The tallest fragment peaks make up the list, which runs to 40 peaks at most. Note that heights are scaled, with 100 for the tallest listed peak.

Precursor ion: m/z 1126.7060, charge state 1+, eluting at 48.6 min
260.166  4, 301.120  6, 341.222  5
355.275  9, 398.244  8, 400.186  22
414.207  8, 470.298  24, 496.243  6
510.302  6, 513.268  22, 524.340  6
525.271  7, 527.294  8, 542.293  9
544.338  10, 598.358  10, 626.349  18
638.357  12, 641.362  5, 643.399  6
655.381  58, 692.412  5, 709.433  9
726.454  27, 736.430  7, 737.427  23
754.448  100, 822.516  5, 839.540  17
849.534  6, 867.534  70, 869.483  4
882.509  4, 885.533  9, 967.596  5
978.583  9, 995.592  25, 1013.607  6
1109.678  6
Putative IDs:
#1 KLIDGQVIQL (99%)
Chemical formula: C51H91N13O15 | Monoisotopic mass: 1125.6758 Da | Precursor error: +20.4 ppm | Cleavages seen: 6 of 9 | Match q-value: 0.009 | From protein: Zinc finger protein 143 (ZNF143, P52747) | Protein's organism: Homo sapiens | Residues the ladder does not order: K1-I3, G5-Q6
Ion assignments:
754.448 b7
867.534 b8
655.381 b6
726.454 a7
995.592 b9
470.298 b4
737.427 b7-NH3
400.186 int(DGQV)
839.540 a8
638.357 b6-NH3
978.583 b9-NH3
355.275 b3
398.244 int(GQVI)
414.207 int(IDGQ)
736.430 b7-H2O
849.534 b8-H2O
510.302 b5-NH3
1109.678 precursor-NH3
301.120 int(DGQ)
341.222 int(QVI)
967.596 a9
260.166 y2

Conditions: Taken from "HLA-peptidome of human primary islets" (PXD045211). Sample source (organism): Homo sapiens. Sample conditions: material: pancreatic islets; clinical group: non-diabetic donor; treatment: none (untreated); extract: HLA class I-bound peptides (W6/32 immunoprecipitation). Enzyme: none (no digestion step). Data acquired on timsTOF SCP.